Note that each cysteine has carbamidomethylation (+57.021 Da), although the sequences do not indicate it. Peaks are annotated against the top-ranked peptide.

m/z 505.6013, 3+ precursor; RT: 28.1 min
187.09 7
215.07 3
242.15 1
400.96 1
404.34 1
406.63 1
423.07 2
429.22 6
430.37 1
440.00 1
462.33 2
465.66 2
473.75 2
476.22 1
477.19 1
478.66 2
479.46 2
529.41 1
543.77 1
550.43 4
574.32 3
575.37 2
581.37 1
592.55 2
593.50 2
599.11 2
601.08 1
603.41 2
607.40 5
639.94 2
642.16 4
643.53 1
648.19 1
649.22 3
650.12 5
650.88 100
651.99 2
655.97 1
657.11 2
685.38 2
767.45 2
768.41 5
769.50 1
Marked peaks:
* 429.22 = y(7)^2+
* 593.50 = y(11)^2+
* 650.88 = y(12)^2+ +D
* 215.07 = b(2) +TL
Sequences that fit:
1. TLDLGTGEARQTPR | very likely
Mods: none | Elemental formula: C62H107N21O23 | Monoisotopic mass: 1513.7849 Da | Precursor error: -1.8 ppm | Cleavages seen: 3 of 13 | Taxon: Rattus norvegicus | Neutral mass: 1513.782 Da | Residues whose order the peaks leave open: T1-L2, L4-G7, E8-R14

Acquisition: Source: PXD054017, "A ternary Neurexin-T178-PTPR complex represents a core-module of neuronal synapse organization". Species listed for the study: Mus musculus and Rattus norvegicus. Sample conditions: material: brain membrane fraction; treatment: affinity purification with anti-NRX1A; method: Orbitrap Elite, CID top10. Digestion protease: trypsin. Fragmented using CID. Fragments were measured at unit resolution, so match them within 0.5 m/z.